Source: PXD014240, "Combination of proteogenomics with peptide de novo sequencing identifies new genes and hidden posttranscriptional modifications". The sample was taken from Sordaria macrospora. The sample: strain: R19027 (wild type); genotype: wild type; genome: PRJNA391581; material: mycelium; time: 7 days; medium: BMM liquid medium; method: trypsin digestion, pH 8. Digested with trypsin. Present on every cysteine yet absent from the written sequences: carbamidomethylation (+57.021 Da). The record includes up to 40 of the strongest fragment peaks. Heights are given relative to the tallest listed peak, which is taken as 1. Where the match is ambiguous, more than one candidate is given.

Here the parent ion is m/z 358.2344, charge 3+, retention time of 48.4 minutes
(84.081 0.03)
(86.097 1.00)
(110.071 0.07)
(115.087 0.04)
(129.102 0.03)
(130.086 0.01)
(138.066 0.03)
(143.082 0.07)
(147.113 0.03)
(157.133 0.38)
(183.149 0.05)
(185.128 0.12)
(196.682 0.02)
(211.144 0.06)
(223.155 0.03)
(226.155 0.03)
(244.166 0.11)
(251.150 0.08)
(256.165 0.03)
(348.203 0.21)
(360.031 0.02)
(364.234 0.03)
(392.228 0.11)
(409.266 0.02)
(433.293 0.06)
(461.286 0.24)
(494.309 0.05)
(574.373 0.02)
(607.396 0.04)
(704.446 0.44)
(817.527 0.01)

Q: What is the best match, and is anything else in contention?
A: LAALPLHIPK
Assignment confidence: almost certain, 99%

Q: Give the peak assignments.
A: K-NH3 immonium = 84.08; L/I immonium = 86.10; H immonium = 110.07; internal AA-CO = 115.09; y1-H2O = 129.10; y1-NH3 = 130.09; internal AA = 143.08; y1 = 147.11; a2 = 157.13; internal LP-CO = 183.15; b2 = 185.13; internal LP = 211.14; internal LH-CO = 223.16; y2-H2O = 226.16; y2 = 244.17; internal LH = 251.15; b3 = 256.17; internal PLH = 348.20; internal LHI = 364.23; y7^2 = 409.27; internal LPLH = 461.29; y4 = 494.31; y5 = 607.40; y6 = 704.45; y7 = 817.53

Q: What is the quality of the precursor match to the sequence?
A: The calculated m/z equals 358.2341; accordingly, the error equals +0.9 ppm.

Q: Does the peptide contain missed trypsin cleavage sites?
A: No missed cleavages.